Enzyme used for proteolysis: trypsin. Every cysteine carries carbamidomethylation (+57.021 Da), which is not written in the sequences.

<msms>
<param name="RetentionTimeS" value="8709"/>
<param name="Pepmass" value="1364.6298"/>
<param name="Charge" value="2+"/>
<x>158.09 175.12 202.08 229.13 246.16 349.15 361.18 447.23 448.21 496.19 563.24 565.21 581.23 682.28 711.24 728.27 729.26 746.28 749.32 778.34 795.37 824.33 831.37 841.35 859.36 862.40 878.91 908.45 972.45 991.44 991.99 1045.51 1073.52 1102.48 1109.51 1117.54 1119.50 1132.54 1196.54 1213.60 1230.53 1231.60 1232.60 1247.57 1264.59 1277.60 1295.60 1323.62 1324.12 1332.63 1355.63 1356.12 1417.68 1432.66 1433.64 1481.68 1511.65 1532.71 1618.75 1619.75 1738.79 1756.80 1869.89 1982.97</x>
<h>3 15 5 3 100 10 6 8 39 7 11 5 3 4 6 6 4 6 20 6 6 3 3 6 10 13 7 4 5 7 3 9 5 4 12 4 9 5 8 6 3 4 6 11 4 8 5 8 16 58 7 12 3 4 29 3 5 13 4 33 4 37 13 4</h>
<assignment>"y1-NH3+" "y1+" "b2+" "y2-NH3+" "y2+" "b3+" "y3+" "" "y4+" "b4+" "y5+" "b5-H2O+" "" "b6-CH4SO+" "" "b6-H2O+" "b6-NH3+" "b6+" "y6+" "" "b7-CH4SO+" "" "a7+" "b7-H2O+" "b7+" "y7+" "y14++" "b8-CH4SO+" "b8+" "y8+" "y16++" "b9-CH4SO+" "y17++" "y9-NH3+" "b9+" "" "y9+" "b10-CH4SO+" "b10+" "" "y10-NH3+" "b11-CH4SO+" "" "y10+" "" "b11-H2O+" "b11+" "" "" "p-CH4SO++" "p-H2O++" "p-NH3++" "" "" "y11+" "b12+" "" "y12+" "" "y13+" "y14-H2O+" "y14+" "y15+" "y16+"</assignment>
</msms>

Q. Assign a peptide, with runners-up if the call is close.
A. SNFM[+15.9949]SYLIHSVWQQEIWDSN[+0.9840]AR
Confidence in the match: 99%
Close rivals: none close

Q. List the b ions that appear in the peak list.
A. b2, b3, b4, b6, b7, b8, b9, b10, b11 and b12.

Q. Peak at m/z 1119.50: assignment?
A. It is y9+ at m/z 1119.50: the last 9 residues (QEIWDSNAR), charge 1+.

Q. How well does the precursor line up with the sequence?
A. The calculated value is m/z 1364.6267, and the resulting error is +2.3 ppm.